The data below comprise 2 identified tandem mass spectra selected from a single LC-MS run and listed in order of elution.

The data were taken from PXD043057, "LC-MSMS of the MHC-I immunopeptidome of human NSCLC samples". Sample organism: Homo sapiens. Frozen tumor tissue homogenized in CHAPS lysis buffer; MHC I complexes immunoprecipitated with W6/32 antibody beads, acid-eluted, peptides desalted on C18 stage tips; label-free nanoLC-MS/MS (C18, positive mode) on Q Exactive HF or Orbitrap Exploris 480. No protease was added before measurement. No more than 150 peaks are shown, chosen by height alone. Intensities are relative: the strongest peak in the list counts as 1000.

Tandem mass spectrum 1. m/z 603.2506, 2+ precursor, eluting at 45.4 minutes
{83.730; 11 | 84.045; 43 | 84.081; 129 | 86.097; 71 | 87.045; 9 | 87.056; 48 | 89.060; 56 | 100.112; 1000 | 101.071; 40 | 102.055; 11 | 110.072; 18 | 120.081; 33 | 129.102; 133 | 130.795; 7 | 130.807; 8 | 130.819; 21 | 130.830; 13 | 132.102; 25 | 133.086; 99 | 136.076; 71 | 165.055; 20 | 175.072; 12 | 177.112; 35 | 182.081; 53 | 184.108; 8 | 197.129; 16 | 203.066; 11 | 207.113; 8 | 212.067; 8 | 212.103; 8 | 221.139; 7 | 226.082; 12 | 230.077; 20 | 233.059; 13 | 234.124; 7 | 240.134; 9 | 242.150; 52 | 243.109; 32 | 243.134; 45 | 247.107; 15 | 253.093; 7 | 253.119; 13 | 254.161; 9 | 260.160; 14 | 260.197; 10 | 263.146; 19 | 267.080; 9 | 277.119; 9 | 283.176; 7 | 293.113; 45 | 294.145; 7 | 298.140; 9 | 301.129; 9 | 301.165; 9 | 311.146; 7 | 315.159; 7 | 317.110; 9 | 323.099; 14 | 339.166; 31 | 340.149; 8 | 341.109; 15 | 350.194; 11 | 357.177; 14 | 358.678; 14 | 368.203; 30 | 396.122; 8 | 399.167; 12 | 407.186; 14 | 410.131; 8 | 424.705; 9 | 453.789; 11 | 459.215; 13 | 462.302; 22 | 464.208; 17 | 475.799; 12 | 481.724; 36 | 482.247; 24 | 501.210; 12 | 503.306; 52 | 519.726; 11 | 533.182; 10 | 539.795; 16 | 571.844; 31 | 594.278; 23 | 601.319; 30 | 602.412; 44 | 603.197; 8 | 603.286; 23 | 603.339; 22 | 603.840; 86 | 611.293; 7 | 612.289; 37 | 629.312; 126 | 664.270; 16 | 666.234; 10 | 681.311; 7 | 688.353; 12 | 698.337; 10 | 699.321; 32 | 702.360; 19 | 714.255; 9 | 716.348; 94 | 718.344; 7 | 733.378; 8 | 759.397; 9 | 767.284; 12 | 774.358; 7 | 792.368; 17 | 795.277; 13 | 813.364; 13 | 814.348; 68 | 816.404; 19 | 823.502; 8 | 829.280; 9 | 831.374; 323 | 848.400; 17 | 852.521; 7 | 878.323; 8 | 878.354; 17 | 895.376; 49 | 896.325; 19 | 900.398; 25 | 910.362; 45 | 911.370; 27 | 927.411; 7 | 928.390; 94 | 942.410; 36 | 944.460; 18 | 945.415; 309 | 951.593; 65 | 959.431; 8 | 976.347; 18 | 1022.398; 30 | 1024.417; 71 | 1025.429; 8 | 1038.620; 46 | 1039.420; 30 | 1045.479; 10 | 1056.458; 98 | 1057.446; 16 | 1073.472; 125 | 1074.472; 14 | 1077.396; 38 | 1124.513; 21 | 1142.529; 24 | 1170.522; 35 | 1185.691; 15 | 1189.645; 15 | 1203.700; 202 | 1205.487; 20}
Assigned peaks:
* 182.081 = y1 +Y
* 714.255 = y5
* 829.280 = y6 +D
* 976.347 = y7 +F
* 1077.396 = y8 +T
* 315.159 = b5²⁺
* 792.368 = b6 +Y
* 895.376 = b7 +C
* 1024.417 = b8 +E
* 293.113 = y2-H2O
* 396.122 = y3-H2O
* 611.293 = b5-H2O
* 774.358 = b6-H2O
* 878.354 = b7-NH3
* 1205.487 = prec
* 84.045 = imm E-H2O
* 84.081 = imm K-NH3
* 102.055 = imm E
* 110.072 = imm H
* 120.081 = imm F
* 136.076 = imm Y
* 1025.429 = b8 13C
Candidate: KTFDHYCEY, probability 90%
Probably co-isolated: NPRNFSDNQL, charge 2, m/z 602.79; its peaks: y1 132.102, b2 212.103, y2 260.160, b3 368.203, b4 482.247, b5 629.312, b6 716.348, b7 831.374, b8 945.415, b9 1073.472

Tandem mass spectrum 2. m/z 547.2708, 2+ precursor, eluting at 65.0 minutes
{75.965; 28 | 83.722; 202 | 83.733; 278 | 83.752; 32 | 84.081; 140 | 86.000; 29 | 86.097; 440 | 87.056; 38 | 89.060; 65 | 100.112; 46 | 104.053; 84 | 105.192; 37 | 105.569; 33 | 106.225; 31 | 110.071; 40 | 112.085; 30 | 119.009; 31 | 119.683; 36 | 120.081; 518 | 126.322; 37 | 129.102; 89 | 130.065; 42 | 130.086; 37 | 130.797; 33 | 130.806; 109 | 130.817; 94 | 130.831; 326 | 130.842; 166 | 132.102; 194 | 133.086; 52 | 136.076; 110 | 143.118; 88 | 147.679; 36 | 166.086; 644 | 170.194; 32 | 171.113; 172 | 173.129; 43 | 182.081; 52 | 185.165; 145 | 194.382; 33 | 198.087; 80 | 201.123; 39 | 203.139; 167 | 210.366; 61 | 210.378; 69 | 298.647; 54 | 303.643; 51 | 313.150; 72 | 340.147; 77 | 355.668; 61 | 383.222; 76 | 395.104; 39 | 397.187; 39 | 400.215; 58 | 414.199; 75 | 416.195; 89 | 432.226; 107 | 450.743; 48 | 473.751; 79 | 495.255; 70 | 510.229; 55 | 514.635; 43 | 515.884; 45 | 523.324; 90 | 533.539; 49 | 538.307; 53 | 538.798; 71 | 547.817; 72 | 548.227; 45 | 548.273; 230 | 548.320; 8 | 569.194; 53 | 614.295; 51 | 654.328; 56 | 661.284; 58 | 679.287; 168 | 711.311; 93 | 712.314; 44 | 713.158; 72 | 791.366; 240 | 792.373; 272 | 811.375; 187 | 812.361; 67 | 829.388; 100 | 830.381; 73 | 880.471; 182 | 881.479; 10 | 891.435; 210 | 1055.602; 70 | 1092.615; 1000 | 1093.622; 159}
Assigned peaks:
* 166.086 = y1 +F
* 171.113 = b2 +VA
* 416.195 = b4 +MN
* 614.295 = b6 +PT
* 829.388 = b8 +NT
* 711.311 = b7-NH3
* 811.375 = b8-H2O
* 812.361 = b8-NH3
* 143.118 = a2
* 313.150 = int NPT
* 414.199 = int PTNT
* 87.056 = imm N
* 104.053 = imm M
* 120.081 = imm F
* 712.314 = b7-NH3 13C
Candidate: VAMNPTNTVF, probability 90%